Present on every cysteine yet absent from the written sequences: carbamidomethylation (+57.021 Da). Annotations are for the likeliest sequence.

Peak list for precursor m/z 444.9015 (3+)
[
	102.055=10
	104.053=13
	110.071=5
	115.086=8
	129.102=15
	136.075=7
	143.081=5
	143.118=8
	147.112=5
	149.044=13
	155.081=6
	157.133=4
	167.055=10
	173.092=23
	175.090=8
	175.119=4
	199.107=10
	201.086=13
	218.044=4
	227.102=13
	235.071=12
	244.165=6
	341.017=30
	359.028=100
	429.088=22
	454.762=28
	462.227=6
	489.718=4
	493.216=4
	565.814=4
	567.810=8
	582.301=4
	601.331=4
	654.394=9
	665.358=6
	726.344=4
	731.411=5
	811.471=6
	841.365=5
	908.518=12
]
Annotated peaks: y1 +K at 147.112, y6 at 731.411, y10^2 at 565.814, y11^2 +A at 601.331, y1-H2O at 129.102, a2 at 175.090, Imm-E at 102.055, Imm-M at 104.053
Candidate: MAGVDKAEIDRK [90%]
Modified residues: none
Precursor error: -3.0 ppm
Intensity explained: 14%
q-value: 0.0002
Measured neutral mass: 1331.683 Da

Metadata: Protease for the digest: trypsin. Measured on Orbitrap Exploris 480 (HCD).